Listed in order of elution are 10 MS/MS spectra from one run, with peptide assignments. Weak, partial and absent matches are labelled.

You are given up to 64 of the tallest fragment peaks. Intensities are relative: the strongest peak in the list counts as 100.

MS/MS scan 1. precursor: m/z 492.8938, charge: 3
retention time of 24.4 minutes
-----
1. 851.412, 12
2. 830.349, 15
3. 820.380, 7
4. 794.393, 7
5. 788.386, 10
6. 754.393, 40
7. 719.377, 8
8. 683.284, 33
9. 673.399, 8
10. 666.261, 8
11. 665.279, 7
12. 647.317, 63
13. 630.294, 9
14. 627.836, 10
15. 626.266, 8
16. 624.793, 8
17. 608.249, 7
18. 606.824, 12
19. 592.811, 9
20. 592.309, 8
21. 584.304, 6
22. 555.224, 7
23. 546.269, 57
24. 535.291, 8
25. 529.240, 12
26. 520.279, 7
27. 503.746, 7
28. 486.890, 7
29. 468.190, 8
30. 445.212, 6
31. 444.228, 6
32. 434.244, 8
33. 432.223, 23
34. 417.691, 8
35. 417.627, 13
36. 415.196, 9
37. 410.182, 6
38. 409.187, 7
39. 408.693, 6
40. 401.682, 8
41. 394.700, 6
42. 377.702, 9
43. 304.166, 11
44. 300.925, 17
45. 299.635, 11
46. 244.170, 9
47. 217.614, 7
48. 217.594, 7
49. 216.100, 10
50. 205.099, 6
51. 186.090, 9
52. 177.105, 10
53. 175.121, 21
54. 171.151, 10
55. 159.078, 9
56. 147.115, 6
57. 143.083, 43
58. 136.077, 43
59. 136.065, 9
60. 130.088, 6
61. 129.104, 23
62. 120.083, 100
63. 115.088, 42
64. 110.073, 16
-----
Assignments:
- y1, 175.121
- y2, 304.166
- y3, 432.223
- y4, 546.269
- y5, 647.317
- y6, 794.393
- y7, 851.412
- b2, 216.100
- b4, 468.190
- b5, 555.224
- b6, 626.266
- b7, 683.284
- b8, 830.349
- y3-NH3, 415.196
- y4-NH3, 529.240
- y5-NH3, 630.294
- b6-H2O, 608.249
- b7-H2O, 665.279
- b7-NH3, 666.261
- precursor-H2O+++, 486.890
- int(SA), 159.078
- int(GF-CO), 177.105
- int(GF), 205.099
- H immonium, 110.073
- F immonium, 120.083
Top hit: TNHN[+0.9840]SAGFTNQER
Probability correct: 0.80
Other contenders: TN[+0.9840]HNSAGFTNQER (prob. 0.20)
The peaks do not settle the modification site.

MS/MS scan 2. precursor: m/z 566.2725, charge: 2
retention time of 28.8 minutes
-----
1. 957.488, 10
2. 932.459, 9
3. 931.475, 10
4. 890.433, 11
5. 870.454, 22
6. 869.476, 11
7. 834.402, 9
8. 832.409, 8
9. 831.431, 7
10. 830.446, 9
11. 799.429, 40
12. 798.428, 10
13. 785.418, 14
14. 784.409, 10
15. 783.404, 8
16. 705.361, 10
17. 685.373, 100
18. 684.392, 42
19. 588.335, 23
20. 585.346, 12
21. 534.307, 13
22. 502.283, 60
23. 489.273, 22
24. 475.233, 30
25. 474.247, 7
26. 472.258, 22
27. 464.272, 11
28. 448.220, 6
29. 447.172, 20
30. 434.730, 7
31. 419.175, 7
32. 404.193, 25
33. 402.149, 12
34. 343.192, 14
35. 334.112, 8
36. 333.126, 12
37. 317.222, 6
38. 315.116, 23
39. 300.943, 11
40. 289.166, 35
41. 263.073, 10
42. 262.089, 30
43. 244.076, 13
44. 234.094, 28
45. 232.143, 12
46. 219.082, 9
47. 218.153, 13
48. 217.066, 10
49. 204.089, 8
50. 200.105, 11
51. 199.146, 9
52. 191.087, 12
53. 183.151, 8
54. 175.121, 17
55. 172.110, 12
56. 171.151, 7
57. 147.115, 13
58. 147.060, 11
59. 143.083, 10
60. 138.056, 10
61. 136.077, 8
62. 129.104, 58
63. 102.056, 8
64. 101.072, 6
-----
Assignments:
- y1, 175.121
- y2, 232.143
- y3, 289.166
- y5, 474.247
- y7, 684.392
- y8, 798.428
- y9, 869.476
- b2, 263.073
- b3, 334.112
Top hit: M[+15.9949]S[+27.9949]ANPIANGGR
Probability correct: 0.30
Other contenders: [+27.9949]-M[+15.9949]SANPIANGGR (prob. 0.05)
The peaks do not settle the modification site.

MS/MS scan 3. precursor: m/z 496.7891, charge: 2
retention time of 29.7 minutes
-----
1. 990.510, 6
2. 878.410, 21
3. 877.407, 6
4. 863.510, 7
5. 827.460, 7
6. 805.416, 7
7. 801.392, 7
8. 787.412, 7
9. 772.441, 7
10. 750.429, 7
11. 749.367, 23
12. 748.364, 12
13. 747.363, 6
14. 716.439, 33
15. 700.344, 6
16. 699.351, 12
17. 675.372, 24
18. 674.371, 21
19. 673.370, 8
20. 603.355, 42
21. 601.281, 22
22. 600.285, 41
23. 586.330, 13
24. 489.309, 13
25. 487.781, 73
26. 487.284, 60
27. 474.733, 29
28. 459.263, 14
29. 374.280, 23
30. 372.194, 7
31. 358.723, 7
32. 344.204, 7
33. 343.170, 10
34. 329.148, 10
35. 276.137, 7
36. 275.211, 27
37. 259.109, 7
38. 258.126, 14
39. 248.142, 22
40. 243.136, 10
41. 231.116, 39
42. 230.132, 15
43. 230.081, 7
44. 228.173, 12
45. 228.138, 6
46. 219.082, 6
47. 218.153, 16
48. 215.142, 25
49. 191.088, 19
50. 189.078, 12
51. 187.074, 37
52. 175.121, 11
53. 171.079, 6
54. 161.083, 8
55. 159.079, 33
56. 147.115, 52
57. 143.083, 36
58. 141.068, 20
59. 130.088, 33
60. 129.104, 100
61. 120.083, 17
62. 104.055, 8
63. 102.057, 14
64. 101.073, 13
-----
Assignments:
- y1, 147.115
- y2, 275.211
- y3, 374.280
- y4, 489.309
- y5, 603.355
- y6, 716.439
- y6++, 358.723
- y7, 863.510
- b2, 276.137
- y1-H2O, 129.104
- y1-NH3, 130.088
- y5-NH3, 586.330
- b2-H2O, 258.126
- b2-NH3, 259.109
- b3-NH3, 372.194
- b5-H2O, 600.285
- b6-H2O, 699.351
- b6-NH3, 700.344
- a1, 101.073
- a2, 248.142
- precursor-H2O++, 487.284
- int(NDV), 329.148
- F immonium, 120.083
Top hit: QFINDVKK at M+1
Probability correct: 0.99

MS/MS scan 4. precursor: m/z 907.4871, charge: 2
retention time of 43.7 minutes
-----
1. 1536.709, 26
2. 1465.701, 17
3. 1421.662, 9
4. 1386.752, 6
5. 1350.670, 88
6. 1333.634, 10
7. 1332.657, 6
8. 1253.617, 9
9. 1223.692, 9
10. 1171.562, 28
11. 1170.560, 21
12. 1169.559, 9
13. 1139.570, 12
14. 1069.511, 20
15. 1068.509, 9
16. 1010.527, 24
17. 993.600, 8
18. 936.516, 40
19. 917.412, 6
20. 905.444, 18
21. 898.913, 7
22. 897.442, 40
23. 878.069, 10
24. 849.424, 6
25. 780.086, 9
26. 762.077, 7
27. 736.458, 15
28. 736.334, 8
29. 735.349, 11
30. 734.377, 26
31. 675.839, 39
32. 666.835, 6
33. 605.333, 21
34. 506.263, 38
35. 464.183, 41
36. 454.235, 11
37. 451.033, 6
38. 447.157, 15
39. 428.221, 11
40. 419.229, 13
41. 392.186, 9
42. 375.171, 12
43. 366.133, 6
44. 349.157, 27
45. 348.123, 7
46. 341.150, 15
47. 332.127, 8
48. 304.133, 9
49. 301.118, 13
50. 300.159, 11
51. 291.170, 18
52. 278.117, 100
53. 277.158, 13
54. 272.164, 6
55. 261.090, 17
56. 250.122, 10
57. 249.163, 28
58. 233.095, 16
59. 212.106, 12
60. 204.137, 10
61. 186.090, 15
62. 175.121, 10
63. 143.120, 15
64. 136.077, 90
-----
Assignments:
- y1, 175.121
- y6, 736.458
- y9, 993.600
- y11, 1223.692
- y12, 1386.752
- b2, 300.159
- b3, 428.221
- a1, 143.120
- a2, 272.164
- Y immonium, 136.077
Top hit: [+57.0215]-IEQYTEGTVPLHTLR
Probability correct: 0.35

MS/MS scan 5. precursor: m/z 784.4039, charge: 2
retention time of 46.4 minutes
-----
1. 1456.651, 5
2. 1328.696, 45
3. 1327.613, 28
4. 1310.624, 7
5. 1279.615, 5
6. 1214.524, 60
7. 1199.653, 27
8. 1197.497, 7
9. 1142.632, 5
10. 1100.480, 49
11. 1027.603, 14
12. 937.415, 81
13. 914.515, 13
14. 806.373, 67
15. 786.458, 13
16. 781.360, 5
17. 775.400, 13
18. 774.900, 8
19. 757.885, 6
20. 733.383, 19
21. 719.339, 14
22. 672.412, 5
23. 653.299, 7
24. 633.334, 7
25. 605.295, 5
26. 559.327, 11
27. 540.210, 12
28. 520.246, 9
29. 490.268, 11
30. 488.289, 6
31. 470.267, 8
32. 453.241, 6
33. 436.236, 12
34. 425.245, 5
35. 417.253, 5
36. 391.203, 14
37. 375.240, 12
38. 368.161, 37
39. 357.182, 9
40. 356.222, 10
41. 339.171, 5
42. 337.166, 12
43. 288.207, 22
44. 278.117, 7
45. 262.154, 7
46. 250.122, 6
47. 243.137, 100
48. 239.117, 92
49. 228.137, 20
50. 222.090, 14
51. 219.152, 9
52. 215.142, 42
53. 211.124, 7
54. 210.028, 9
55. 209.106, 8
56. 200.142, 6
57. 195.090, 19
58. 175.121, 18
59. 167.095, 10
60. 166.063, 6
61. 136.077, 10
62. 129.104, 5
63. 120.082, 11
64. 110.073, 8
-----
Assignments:
- y1, 175.121
- y2, 288.207
- y3, 417.253
- y4, 488.289
- y5, 559.327
- y6, 672.412
- y7, 786.458
- y8, 914.515
- y9, 1027.603
- y10, 1142.632
- y11, 1199.653
- y12, 1328.696
- y13++, 733.383
- b2, 239.117
- b3, 368.161
- b5, 540.210
- b6, 653.299
- b7, 781.360
- b12, 1279.615
- a2, 211.124
- precursor-H2O++, 774.900
- precursor-NH3++, 775.400
- int(DLQ), 357.182
- H immonium, 110.073
Top hit: THEGDLQNLAAEIR at M+1
Probability correct: 0.99

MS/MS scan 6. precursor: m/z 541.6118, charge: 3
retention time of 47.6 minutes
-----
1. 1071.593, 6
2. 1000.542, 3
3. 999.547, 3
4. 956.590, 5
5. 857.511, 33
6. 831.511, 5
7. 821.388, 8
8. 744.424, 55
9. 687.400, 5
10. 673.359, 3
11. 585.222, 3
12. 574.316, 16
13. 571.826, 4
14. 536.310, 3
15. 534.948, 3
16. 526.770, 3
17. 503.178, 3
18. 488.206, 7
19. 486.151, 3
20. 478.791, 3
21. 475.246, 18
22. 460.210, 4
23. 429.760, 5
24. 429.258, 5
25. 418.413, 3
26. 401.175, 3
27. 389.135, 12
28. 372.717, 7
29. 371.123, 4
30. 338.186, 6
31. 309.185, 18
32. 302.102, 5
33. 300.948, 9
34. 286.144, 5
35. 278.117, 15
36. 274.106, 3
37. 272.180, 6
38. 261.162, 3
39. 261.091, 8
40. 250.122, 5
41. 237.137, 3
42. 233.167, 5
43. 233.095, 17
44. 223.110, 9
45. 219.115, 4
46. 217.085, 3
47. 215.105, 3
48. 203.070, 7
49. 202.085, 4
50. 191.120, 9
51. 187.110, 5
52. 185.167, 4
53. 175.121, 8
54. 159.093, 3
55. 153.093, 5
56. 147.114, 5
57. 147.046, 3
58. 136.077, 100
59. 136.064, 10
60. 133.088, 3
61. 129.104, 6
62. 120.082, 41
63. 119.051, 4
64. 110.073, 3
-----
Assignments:
- y1, 175.121
- y2, 338.186
- y3, 475.246
- y4, 574.316
- y5, 687.400
- y6, 744.424
- y6++, 372.717
- y7, 857.511
- y7++, 429.258
- y8++, 478.791
- y9++, 536.310
- y10++, 571.826
- b2, 278.117
- b2-NH3, 261.091
- a2, 250.122
- int(DV-CO), 187.110
- int(NS), 202.085
- int(SD), 203.070
- int(DV), 215.105
- int(VH), 237.137
- int(SDA), 274.106
- int(ADV), 286.144
- int(DAD), 302.102
- int(SDAD), 389.135
- H immonium, 110.073
- Y immonium, 136.077
- y7++ M+1, 429.760
Top hit: YNSDADVIGLVHYR at M+1
Probability correct: 0.99

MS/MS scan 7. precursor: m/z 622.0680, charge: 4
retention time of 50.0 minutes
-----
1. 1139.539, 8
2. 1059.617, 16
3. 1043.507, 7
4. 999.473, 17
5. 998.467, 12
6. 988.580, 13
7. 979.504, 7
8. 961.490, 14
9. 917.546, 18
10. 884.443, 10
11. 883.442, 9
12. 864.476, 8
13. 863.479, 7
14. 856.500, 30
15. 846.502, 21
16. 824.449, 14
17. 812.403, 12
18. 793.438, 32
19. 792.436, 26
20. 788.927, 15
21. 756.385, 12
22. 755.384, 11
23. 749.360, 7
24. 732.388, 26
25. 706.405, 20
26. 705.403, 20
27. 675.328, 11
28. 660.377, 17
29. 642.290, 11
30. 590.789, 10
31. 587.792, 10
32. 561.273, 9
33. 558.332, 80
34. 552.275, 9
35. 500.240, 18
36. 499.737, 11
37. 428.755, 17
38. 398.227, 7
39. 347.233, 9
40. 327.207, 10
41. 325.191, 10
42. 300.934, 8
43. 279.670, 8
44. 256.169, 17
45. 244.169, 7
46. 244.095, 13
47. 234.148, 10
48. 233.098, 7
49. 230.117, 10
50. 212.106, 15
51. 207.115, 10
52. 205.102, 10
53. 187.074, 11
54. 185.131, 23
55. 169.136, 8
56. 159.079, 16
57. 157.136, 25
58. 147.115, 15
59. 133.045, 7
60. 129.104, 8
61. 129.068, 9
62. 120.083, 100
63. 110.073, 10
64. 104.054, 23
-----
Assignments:
- y1, 147.115
- y7, 660.377
- y9, 856.500
- y9++, 428.755
- y14++, 732.388
- b12++, 675.328
- y1-H2O, 129.104
- b10-H2O++, 552.275
- M immonium, 104.054
- H immonium, 110.073
- F immonium, 120.083
Top hit: IHTPHGTFETPMFMPVGTQGAVK at M+2
Probability correct: 0.60

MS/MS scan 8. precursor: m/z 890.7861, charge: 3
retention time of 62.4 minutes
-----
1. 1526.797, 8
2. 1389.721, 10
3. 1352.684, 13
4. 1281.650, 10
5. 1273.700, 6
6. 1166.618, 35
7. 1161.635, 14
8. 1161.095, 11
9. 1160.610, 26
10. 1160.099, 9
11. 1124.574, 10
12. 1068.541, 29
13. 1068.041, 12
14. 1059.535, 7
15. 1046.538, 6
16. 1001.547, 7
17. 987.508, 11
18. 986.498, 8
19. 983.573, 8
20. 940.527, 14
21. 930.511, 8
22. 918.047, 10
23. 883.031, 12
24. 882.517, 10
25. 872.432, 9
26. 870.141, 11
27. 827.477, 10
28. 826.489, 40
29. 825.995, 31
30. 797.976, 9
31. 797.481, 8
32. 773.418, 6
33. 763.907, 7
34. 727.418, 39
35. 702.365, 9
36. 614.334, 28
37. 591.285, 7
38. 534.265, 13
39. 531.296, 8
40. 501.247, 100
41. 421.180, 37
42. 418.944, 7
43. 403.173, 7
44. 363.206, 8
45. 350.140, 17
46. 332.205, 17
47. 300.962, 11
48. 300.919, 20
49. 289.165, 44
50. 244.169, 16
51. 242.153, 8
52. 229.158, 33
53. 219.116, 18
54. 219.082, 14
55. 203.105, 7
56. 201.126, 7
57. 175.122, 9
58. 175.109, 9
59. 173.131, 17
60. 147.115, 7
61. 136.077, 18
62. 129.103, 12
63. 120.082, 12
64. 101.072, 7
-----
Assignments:
- y1, 175.122
- y2, 289.165
- y4, 501.247
- y5, 614.334
- y6, 727.418
- y7, 826.489
- y8, 940.527
- y10, 1160.610
- y11, 1273.700
- y17++, 986.498
- y18++, 1068.041
- y19++, 1124.574
- y20++, 1160.099
- b2, 203.105
- b3, 350.140
- b4, 421.180
- b5, 534.265
- y18-NH3++, 1059.535
- b4-H2O, 403.173
- a2, 175.109
- int(M[+15.9949]A), 219.082
- F immonium, 120.082
- Y immonium, 136.077
- y18++ M+1, 1068.541
Top hit: TTM[+15.9949]AIYGELFHDLGYNVLIPDNR at M+2
Probability correct: 0.99

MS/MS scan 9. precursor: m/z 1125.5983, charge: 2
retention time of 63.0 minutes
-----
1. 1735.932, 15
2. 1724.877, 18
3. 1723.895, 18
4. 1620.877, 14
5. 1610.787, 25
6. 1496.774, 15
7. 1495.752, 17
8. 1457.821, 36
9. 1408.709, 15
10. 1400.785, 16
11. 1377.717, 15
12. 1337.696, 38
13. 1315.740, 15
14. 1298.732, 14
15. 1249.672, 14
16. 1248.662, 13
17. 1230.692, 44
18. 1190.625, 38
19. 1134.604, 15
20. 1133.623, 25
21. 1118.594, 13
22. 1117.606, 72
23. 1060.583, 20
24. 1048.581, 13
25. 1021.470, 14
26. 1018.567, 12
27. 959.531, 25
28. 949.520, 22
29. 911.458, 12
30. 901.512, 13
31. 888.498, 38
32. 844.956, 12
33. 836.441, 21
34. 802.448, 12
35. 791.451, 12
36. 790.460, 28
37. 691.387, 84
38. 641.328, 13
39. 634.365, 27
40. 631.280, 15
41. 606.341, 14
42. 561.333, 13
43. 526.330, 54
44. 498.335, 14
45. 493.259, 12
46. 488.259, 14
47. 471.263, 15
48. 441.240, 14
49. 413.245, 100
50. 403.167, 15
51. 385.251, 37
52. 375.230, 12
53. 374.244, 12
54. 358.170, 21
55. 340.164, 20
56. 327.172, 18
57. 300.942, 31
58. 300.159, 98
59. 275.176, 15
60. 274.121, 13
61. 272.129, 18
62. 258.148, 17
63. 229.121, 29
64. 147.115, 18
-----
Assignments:
- y1, 147.115
- y2, 275.176
- y3, 374.244
- y5, 634.365
- y6, 691.387
- y7, 790.460
- y9, 1018.567
- y11, 1190.625
- y12, 1337.696
- y14, 1495.752
- y15, 1610.787
- b2, 229.121
- b3, 300.159
- b4, 413.245
- b5, 526.330
- y2-NH3, 258.148
- a4, 385.251
- a5, 498.335
- int(PYVQ), 488.259
Top hit: LDAIIIDSAFGDDIVGPYVQK at M+1
Probability correct: 0.99

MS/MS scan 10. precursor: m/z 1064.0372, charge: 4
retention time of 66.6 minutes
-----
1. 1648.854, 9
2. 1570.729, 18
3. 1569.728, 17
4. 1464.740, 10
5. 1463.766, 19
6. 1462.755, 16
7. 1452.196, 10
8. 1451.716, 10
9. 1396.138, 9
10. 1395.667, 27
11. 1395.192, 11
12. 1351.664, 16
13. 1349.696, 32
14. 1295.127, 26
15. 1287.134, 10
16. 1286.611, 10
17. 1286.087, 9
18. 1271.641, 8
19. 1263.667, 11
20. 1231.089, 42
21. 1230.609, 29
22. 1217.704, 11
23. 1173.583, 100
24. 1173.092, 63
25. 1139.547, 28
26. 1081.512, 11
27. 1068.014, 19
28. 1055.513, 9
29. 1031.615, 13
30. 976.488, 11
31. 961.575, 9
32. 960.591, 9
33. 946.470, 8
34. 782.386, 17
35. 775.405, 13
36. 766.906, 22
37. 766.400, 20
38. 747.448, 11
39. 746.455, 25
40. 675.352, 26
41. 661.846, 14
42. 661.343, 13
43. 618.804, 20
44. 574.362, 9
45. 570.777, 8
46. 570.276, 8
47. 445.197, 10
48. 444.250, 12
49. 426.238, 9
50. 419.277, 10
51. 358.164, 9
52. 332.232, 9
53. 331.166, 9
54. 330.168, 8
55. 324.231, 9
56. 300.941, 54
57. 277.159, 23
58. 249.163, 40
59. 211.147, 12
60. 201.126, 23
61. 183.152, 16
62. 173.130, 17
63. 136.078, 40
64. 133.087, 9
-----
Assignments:
- y3, 332.232
- y5, 574.362
- y7, 746.455
- y9, 960.591
- y10, 1031.615
- y11, 1217.704
- y18++, 1068.014
- y20++, 1173.092
- y20+++, 782.386
- y21++, 1230.609
- y22++, 1295.127
- y23++, 1351.664
- y24++, 1395.192
- y25++, 1451.716
- b2, 277.159
- b8, 976.488
- b9, 1139.547
- b9++, 570.276
- b10++, 618.804
- b11, 1349.696
- b11++, 675.352
- b12, 1462.755
- b13++, 775.405
- b23++, 1395.667
- y22-H2O++, 1286.087
- y22-NH3++, 1286.611
- b13-H2O++, 766.400
- b13-NH3++, 766.906
- a2, 249.163
- int(IS-CO), 173.130
- int(PI-CO), 183.152
- int(IS), 201.126
- int(PI), 211.147
- int(PII), 324.231
- int(SIE), 330.168
- int(LED), 358.164
- int(SIED), 445.197
- Y immonium, 136.078
- b9++ M+1, 570.777
- b12 M+1, 1463.766
Top hit: YLEDLADRYPIISIEDPIDENEWEDWATITAELGKK at M+2
Probability correct: 0.90

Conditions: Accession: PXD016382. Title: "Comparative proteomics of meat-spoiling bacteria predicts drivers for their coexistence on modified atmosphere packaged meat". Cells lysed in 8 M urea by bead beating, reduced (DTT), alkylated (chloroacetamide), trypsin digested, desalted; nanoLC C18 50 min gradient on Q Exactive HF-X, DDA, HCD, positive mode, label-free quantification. Experimental condition: material: bacterial cells; medium: meat simulation medium; time: exponential growth phase. Proteolysis was carried out with trypsin. Acquisition: HCD on Q Exactive HF-X.